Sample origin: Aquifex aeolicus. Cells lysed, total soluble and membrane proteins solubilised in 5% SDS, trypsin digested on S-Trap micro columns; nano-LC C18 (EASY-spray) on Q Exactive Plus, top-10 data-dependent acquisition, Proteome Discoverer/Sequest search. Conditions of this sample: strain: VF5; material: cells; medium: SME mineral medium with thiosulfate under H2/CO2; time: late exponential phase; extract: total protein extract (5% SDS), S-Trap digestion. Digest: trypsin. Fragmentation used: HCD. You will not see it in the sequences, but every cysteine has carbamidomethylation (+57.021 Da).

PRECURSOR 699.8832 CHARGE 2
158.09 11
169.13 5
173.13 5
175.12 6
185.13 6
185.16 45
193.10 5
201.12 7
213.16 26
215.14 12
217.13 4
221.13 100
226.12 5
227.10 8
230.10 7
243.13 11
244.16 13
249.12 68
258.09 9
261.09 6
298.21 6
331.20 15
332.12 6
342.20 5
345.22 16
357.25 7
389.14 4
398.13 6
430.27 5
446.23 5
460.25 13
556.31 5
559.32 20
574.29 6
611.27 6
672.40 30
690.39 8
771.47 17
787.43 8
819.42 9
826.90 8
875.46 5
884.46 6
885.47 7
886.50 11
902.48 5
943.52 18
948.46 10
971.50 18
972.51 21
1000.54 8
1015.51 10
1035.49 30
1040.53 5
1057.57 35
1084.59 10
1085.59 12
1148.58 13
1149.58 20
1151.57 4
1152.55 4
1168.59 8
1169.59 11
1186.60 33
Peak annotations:
175.12	y1
345.22	y3
460.25	y4
559.32	y5
672.40	y6
771.47	y7
886.50	y8
943.52	y9
1057.57	y10
1186.60	y11
213.16	b2
342.20	b3
158.09	y1-NH3
1040.53	y10-NH3
1168.59	y11-H2O
1169.59	y11-NH3
611.27	b6-NH3
185.16	a2
Suggested sequence: VLENGDVIVDLGR, 99%
Molecular formula: C60H103N17O21; Theoretical neutral mass: 1397.7514 Da; Share of listed intensity explained: 36%; Backbone bonds with an ion: 10 of 12; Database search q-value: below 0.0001; Measured neutral mass: 1397.752 Da
Probably mixed in: TFISEELM[+15.9949]VSPK/2 at m/z 698.86, with y2 244.16, b2 249.12, y3 331.20, y4 430.27, y6 690.39, y7 819.42, y8 948.46, y10 1148.58